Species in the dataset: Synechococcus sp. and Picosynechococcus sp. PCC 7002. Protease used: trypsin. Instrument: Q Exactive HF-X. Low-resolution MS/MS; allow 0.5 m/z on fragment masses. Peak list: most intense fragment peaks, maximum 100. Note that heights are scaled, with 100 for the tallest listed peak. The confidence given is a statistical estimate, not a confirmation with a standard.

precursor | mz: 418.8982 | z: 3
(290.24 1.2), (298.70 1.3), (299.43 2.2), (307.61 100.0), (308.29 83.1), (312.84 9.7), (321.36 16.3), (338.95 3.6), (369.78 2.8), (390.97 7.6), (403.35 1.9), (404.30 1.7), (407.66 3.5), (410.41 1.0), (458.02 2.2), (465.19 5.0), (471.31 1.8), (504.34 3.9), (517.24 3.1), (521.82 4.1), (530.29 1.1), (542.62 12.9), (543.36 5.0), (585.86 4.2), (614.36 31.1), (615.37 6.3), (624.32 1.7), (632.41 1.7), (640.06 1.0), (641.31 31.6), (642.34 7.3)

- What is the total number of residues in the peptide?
  11 residues long.

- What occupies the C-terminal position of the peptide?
  Arginine, written R.

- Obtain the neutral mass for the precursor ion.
  From (m/z − 1.00728) × 3 we get 1253.673 Da.

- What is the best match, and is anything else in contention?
  GIKENVPNIDR
Estimated confidence: 99%
Also possible: none found

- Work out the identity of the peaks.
  307.61 y5++ | 321.36 b6++ | 369.78 b7++ | 517.24 y4 | 542.62 y9++ or b5 | 614.36 y5 | 615.37 y5 iso1 | 641.31 b6 | 642.34 b6 iso1

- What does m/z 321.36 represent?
  The peak at m/z 321.36 is b6++: the first 6 residues (GIKENV), charge 2+.

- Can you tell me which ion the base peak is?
  m/z: 307.61 | Ion: y5++ | Description: the last 5 residues (PNIDR), charge 2+

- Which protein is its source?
  2-isopropylmalate synthase (leuA, B1XLQ9, Picosynechococcus sp.), residues 192 to 202.

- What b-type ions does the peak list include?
  b6 and b7.